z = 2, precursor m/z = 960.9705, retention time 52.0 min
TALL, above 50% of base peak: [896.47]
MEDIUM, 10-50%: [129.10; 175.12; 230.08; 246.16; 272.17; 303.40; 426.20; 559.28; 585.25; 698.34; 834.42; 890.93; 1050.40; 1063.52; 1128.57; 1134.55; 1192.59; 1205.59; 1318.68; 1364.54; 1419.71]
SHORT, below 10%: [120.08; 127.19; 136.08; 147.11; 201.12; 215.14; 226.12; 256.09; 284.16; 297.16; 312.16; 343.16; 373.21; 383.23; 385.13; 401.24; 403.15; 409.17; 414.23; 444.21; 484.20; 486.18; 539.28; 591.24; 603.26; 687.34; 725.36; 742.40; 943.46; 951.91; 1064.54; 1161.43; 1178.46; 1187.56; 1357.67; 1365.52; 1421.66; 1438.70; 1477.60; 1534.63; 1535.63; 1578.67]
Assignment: DGTEVTIAATQFQPTDAR - high
PTMs: none | Chemical formula: C81H129N23O31 | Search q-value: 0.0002 | Residues whose order the peaks leave open: D1-E4, T10-Q11, P14-D16
Assignments: 175.12 -> y1, 246.16 -> y2, 559.28 -> y5, 687.34 -> y6, 834.42 -> y7, 1063.52 -> y9, 1134.55 -> y10, 1205.59 -> y11, 1318.68 -> y12, 1419.71 -> y13, 403.15 -> b4, 603.26 -> b6, 256.09 -> b3-H2O, 385.13 -> b4-H2O, 484.20 -> b5-H2O, 585.25 -> b6-H2O, 698.34 -> b7-H2O, 120.08 -> F immonium

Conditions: The proteins were cleaved with trypsin. Fragment ions were generated by HCD.